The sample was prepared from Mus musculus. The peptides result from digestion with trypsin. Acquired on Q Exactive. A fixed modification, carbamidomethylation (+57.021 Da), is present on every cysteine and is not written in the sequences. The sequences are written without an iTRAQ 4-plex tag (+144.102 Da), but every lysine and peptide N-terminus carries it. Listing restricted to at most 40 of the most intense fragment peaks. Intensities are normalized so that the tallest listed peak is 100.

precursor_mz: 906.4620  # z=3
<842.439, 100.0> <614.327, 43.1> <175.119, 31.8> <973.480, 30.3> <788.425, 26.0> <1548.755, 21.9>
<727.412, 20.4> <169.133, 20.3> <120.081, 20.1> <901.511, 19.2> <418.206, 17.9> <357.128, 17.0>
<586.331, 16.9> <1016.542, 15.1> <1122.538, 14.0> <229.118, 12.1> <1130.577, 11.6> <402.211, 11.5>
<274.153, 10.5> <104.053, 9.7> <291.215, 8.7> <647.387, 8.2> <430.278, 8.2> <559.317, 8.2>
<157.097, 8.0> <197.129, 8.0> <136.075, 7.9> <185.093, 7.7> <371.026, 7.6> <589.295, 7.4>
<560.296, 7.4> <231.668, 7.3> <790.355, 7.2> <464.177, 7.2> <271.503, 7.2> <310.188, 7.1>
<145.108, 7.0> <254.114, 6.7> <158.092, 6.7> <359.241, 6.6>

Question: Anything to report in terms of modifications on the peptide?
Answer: None.

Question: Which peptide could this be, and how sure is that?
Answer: ESGPVLDMPVPSSFNDITQEAALR
Confidence: probable, 90%

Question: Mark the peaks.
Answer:
- M immonium, 104.053
- F immonium, 120.081
- whole tag, 145.108
- internal-PS-CO, 157.097
- y1-NH3, 158.092
- internal-PV-CO, 169.133
- y1, 175.119
- internal-PS, 185.093
- internal-PV, 197.129
- internal-LD, 229.118
- b1, 274.153
- y3, 359.241
- b3, 418.206
- y4, 430.278
- internal-SFND, 464.177
- y5, 559.317
- a5, 586.331
- b5, 614.327
- b6, 727.412
- y7, 788.425
- b7, 842.439
- y8, 901.511
- b8, 973.480
- y9, 1016.542
- y10, 1130.577
- y14, 1548.755

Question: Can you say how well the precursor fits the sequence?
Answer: m/z (calc) = 906.4573; error = +5.2 ppm.

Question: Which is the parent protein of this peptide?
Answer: Beta-glucuronidase (Gusb, P12265), residues 70 to 93.

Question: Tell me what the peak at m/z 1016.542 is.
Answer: The ion observed at m/z 1016.542 is y9. It represents the last 9 residues (DITQEAALR), charge 1+.